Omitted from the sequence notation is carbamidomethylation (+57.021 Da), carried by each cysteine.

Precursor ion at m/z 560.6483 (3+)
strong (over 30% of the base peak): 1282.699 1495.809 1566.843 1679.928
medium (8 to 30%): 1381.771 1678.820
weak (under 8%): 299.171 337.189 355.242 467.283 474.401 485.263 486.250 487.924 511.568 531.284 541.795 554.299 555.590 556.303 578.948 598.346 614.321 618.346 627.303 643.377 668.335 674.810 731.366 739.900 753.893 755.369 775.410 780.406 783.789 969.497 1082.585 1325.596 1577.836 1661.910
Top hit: IANVSILK(+86.04)QHEVDK, probability 90%
Modifications: hydroxyisobutyrylation on K8
Monoisotopic mass: 1678.9254 Da
Share of listed intensity explained: 80%
Backbone bonds with an ion: 8 of 13
Species: Mus musculus
Precursor neutral mass: 1678.923 Da
Annotation: {"299.171": "b3", "541.795": "y8(2+)", "627.303": "y5", "739.900": "y12-17(2+)", "755.369": "y6", "775.410": "y13-17(2+)", "969.497": "y7", "1082.585": "y8", "1282.699": "y10", "1381.771": "y11", "1495.809": "y12", "1566.843": "y13", "1679.928": "parent"}

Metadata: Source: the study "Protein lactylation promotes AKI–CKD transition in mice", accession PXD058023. The sample was taken from Mus musculus. Experimental condition: material: kidney. enzyme=trypsin. The instrument in this experiment was timsTOF Pro. Note that fragments of known charge are reported as if singly charged.